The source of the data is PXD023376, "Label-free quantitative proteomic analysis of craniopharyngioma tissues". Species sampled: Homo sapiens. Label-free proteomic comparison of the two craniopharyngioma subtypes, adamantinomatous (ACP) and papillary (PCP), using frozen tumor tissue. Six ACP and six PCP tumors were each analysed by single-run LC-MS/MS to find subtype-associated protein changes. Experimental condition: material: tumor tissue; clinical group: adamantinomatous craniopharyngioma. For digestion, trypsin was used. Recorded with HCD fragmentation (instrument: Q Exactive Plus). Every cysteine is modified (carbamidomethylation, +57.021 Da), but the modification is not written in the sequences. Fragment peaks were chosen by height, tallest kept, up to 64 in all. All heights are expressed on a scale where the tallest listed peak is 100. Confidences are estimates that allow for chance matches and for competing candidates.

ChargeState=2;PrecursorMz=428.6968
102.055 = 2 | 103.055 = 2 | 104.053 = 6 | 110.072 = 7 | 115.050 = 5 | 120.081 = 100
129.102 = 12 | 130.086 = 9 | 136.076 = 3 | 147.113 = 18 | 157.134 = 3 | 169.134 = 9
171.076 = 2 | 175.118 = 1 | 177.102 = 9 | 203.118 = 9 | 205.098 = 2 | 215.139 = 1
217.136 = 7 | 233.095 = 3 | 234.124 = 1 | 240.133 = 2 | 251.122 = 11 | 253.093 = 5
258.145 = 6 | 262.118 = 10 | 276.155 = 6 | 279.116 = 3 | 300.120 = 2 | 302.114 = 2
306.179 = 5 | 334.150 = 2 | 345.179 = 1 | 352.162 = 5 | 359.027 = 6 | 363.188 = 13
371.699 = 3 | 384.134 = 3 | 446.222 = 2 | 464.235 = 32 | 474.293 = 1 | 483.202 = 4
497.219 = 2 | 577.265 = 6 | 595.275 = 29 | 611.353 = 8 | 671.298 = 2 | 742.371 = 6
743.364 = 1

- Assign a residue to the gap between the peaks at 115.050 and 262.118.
  The peaks are 147.068 apart, matching phenylalanine (F) with residue mass 147.068.

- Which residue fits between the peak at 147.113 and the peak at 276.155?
  The gap is 129.042, which matches glutamate (E), residue mass 129.043.

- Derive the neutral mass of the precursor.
  It comes to 855.379 Da, via (m/z − 1.00728) × 2.

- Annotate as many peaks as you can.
  120.081 -> immonium F, 464.235 -> y4, 595.275 -> y5, 147.113 -> y1, 363.188 -> y3, 129.102 -> y1-H2O, 251.122 -> int. FM-CO, 262.118 -> b3, 130.086 -> y1-NH3, 177.102 -> int. GF-CO, 577.265 -> y5-H2O, 276.155 -> y2, 258.145 -> y2-H2O, 104.053 -> immonium M, 115.050 -> b2, 233.095 -> int. MT, 279.116 -> int. FM, 446.222 -> y4-H2O, 102.055 -> immonium E, 205.098 -> int. GF, 234.124 -> a3, 345.179 -> y3-H2O

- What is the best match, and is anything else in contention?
  1. GGFMTSEK - 0.99

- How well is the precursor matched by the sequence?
  The m/z calculates to 428.6971, so the error is -0.7 ppm.

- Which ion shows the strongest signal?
  The peak at m/z 120.081 is assigned to immonium F, which represents the immonium ion of phenylalanine.

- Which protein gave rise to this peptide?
  Pro-opiomelanocortin (POMC, P01189), residues 238 to 245.

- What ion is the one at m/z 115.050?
  At m/z 115.050: b2, corresponding to the first 2 residues (GG), charge 1+.